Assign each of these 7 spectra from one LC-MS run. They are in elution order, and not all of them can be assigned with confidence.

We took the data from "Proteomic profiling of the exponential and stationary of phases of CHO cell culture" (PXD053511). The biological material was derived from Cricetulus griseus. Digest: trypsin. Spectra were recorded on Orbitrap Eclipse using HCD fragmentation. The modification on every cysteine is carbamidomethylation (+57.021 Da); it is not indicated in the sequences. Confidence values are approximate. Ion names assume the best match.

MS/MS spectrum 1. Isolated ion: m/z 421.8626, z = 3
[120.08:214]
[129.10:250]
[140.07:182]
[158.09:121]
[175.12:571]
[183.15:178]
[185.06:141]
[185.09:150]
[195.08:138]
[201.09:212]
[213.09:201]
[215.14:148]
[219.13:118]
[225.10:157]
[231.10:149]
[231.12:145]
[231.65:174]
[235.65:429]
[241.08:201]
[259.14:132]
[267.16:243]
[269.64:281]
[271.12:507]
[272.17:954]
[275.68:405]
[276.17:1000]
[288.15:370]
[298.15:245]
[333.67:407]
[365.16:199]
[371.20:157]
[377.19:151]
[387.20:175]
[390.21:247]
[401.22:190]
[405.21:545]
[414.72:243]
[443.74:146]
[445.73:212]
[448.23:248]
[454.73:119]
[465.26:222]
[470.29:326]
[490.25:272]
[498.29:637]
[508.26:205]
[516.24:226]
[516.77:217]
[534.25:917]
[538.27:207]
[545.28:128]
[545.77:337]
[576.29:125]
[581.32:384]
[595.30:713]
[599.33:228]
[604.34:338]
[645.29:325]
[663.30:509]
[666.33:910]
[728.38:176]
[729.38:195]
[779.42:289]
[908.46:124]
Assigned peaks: y1 +R (175.12), y2 +T (276.17), y1-NH3 (158.09), y2-NH3 (259.14), y7-H2O++ (443.74), y8-H2O++ (508.26)
Sequences that fit:
  DDEEEELKTR, toss-up
Probable co-eluting peptide: KHQALQAEIAGHEPR, charge 4, m/z 421.98; its peaks: y2 (272.17), y3 (401.22), b4 (465.26), y4 (538.27), y5 (595.30), y6 (666.33), y7 (779.42), y8 (908.46)

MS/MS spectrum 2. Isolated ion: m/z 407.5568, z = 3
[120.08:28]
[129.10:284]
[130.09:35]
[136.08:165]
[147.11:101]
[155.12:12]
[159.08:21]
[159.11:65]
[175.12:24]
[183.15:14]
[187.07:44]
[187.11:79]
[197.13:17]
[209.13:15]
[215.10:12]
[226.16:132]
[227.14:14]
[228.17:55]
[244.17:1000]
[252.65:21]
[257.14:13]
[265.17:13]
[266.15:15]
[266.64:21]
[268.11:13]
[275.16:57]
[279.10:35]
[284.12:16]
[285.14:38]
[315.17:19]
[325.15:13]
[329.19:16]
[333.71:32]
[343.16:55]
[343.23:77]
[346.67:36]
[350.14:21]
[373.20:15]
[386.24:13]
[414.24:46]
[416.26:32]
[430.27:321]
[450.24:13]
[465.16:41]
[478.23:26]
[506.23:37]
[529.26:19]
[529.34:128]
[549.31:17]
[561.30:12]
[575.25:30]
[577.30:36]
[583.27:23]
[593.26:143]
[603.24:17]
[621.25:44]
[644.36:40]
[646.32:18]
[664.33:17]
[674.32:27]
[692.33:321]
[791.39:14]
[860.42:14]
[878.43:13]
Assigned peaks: y1 +K (147.11), y2 +P (244.17), y3 +V (343.23), y4 +S (430.27), y5 +V (529.34), y5++ (265.17), y6 +D (644.36), y10++ (561.30), b2 +VK (228.17), b4 +GE (414.24), b5 +Y (577.30), b6 +D (692.33), b6++ (346.67), b7 +V (791.39), b8 +S (878.43), y1-H2O (129.10), y1-NH3 (130.09), y2-H2O (226.16), y2-NH3 (227.14), b6-H2O (674.32), b8-H2O (860.42), b10-NH3++ (529.26), a4 (386.24), a5 (549.31), a6 (664.33), int GE-CO (159.08), int VS-CO (159.11), int GE (187.07), int VS (187.11), int VP (197.13), int DV (215.10), int YD (279.10), int KGE (315.17), int GEY (350.14), int GEYD (465.16), int KGEY (478.23), immonium Y (136.08)
Sequences that fit:
  VKGEYDVSVPK, near certain
Mods: none
Monoisotopic mass: 1219.6449 Da
Precursor mass error: +3.0 ppm
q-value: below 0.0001
Order taken from the database: G3-E4

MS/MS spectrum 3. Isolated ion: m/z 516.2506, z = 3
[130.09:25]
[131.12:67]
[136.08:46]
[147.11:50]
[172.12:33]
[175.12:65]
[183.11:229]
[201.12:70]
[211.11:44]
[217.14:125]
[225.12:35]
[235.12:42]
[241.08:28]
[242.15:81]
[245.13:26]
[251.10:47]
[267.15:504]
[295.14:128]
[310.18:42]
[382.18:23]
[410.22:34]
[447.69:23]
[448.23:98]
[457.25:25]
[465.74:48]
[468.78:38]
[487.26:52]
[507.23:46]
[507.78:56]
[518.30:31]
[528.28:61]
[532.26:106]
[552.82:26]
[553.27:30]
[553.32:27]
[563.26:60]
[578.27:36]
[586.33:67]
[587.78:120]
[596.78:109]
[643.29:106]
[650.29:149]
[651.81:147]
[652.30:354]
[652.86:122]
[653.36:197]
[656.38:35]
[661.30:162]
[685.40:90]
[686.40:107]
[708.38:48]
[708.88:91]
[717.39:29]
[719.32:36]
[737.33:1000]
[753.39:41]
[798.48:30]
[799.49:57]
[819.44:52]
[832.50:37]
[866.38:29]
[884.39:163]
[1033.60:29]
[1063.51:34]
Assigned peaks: y1 +R (175.12), y4 +LTE (518.30), y9++ (578.27), y10++ +F (651.81), b2 +ML (245.13), y10-NH3++ (643.29), b9-NH3++ (563.26), a2 (217.14)
Sequences that fit:
  MLFEEQNHLTER, very likely
Mods: none
Monoisotopic mass: 1545.7246 Da
Precursor mass error: +3.5 ppm
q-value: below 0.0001
Order taken from the database: M1-L2, E4-H8, L9-E11
Probable co-eluting peptide: EVEEDEYKAFYK, charge 3, m/z 517.24; its peaks: y1 (147.11), y2 (310.18), y3 (457.25), y4 (528.28), y5 (656.38), y6 (819.44), y8 (1063.51)

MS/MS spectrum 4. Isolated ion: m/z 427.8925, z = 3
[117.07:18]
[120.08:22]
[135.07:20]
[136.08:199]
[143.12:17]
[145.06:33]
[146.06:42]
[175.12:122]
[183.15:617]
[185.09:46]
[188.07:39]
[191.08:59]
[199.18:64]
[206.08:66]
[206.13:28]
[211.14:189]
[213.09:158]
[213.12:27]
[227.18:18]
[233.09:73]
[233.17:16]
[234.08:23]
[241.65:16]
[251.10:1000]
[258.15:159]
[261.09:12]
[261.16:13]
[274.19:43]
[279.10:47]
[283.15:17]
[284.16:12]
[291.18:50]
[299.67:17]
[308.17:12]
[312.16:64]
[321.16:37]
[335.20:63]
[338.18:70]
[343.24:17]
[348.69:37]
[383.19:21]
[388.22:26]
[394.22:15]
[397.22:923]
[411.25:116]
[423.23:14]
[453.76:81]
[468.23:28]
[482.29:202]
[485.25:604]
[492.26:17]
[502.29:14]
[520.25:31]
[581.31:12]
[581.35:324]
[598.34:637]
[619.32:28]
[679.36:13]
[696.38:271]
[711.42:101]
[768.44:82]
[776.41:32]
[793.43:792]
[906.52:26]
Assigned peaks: y1 +R (175.12), y2 +V (274.19), y3 +H (411.25), y3++ (206.13), y4 +A (482.29), y4++ (241.65), y5 +V (581.35), y5++ (291.18), y6 +D (696.38), y6++ (348.69), y7 +P (793.43), y7++ (397.22), y8 +L (906.52), y8++ (453.76), y9++ +P (502.29), y9+++ (335.20), b2 +DY (279.10), y3-NH3 (394.22), y6-NH3 (679.36), y7-NH3 (776.41), y7-H2O++ (388.22), b2-H2O (261.09), a2 (251.10), int PL-CO (183.15), int PD-CO (185.09), int PL (211.14), int PD (213.09), int VAH (308.17), int PDV (312.16), int PDVA (383.19), int PLPD (423.23), int PDVAH (520.25), int PDVAHV (619.32), immonium Y (136.08)
Sequences that fit:
  DYPLPDVAHVR, near certain
Mods: none
Monoisotopic mass: 1280.6513 Da
Precursor mass error: +3.4 ppm
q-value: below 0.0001
Order taken from the database: D1-Y2
Probable co-eluting peptide: SGLIFYR, charge 2, m/z 428.24; its peaks: b2 (145.06), b3 (258.15), y2 (338.18), y3 (485.25), y4 (598.34), y5 (711.42), y6 (768.44)

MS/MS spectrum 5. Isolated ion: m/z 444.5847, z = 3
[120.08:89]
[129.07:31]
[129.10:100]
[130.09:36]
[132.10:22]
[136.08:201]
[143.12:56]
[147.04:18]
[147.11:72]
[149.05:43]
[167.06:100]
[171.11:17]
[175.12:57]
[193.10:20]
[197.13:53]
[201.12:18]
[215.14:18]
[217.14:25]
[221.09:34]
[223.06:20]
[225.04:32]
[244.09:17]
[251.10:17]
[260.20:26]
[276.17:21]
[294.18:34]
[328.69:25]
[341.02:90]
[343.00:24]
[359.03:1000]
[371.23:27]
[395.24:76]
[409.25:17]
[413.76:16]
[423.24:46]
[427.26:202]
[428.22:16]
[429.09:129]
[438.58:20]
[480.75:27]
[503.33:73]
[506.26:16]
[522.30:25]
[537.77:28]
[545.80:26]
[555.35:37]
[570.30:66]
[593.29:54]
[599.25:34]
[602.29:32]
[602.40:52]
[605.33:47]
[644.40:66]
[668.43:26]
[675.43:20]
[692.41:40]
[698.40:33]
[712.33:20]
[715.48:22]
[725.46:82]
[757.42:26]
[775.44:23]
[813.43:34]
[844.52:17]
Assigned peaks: y1 +R (175.12), y4 +SIK (503.33), y5 +V (602.40), y6 +L (715.48), y7 +E (844.52), y9++ +DM (545.80), y7-H2O++ (413.76), b5-H2O (599.25), b6-H2O (712.33), parent-H2O+++ (438.58)
Sequences that fit:
  QLDMELVSIKR, very likely
Mods: none
Monoisotopic mass: 1330.7279 Da
Precursor mass error: +3.3 ppm
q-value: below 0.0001
Order taken from the database: Q1-L2, D3-M4, S8-K10
Probable co-eluting peptide: YGLKPPTL, charge 2, m/z 444.76; its peaks: y1 (132.10), b2 (221.09), y4 (427.26), y5 (555.35), y6 (668.43), y7 (725.46), b7 (757.42)

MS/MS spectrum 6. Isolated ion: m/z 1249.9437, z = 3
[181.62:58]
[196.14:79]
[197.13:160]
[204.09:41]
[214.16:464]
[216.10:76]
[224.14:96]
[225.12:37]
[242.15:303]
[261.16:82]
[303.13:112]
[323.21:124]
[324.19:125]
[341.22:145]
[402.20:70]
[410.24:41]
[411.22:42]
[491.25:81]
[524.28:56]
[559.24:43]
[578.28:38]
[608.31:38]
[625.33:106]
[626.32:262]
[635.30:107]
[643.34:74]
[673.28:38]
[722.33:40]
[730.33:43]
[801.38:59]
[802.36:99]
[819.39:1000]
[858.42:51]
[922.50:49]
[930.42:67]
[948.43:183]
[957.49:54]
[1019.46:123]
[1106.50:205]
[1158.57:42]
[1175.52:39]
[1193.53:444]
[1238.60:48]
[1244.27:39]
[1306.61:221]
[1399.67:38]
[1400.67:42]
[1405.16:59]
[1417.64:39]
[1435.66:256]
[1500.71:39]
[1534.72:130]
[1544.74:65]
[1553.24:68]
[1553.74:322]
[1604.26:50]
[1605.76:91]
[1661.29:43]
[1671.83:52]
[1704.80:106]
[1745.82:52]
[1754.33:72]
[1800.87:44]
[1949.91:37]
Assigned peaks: y2 +NK (261.16), y4 +TE (491.25), y5 +S (578.28), y6 +G (635.30), y7 +S (722.33), y8 +P (819.39), y9 +E (948.43), y10 +A (1019.46), y11 +S (1106.50), y12 +S (1193.53), y13 +I (1306.61), y14 +E (1435.66), y15 +V (1534.72), y16 +A (1605.76), y30++ (1553.24), b2 +QI (242.15), b3 +V (341.22), b6 +SNT (643.34), b18++ (957.49), y8-H2O (801.38), y8-NH3 (802.36), y9-H2O (930.42), y12-H2O (1175.52), y14-H2O (1417.64), y30-NH3++ (1544.74), b2-H2O (224.14), b2-NH3 (225.12), b3-H2O (323.21), b3-NH3 (324.19), b4-H2O (410.24), b4-NH3 (411.22), b5-H2O (524.28), b6-H2O (625.33), b6-NH3 (626.32), b9-H2O (922.50), a2 (214.16), parent-NH3+++ (1244.27), int NT (216.10), int SNT (303.13), int VSNT (402.20), int PSGSTE (559.24)
Sequences that fit:
  QIVSNTPSISETDKVAENQTAVEISSAEPSGSTENK, near certain
Mods: none
Monoisotopic mass: 3746.7970 Da
Precursor mass error: +3.3 ppm
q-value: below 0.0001
Order taken from the database: Q1-I2, S4-T6, P7-N18, Q19-T20, T33-E34, N35-K36

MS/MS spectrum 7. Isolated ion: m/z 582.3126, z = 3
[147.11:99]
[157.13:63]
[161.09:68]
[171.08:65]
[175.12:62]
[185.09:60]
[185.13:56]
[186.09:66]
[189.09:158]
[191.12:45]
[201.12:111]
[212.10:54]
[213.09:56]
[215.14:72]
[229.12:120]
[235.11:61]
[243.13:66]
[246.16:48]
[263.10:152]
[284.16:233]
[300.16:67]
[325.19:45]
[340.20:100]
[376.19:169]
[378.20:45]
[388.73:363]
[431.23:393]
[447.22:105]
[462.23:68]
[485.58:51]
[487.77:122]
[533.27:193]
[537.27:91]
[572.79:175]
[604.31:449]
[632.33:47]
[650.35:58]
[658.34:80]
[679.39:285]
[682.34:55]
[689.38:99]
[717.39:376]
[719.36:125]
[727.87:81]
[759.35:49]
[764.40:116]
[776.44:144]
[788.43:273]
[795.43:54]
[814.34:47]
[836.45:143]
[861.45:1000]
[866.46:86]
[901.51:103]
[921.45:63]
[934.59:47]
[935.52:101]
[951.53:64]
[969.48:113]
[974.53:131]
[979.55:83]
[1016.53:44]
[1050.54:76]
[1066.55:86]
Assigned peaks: y1 +R (175.12), y7 (679.39), y7++ (340.20), y8 +P (776.44), y8++ (388.73), b5 (658.34), b6++ +P (378.20), b8 +VD (969.48), b7-H2O (836.45)
Sequences that fit:
  LPHYFPVDPPGPVGPR, very likely
Mods: none
Monoisotopic mass: 1743.9097 Da
Precursor mass error: +3.6 ppm
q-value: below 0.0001
Order taken from the database: L1-F5, V7-D8, P10-P15
Probable co-eluting peptide: FDLALAASEAR, charge 2, m/z 582.31; its peaks: y2 (246.16), b2 (263.10), b3 (376.19), b4 (447.22), y4 (462.23), y5 (533.27), y6 (604.31), y7 (717.39), y8 (788.43), y9 (901.51), y10 (1016.53)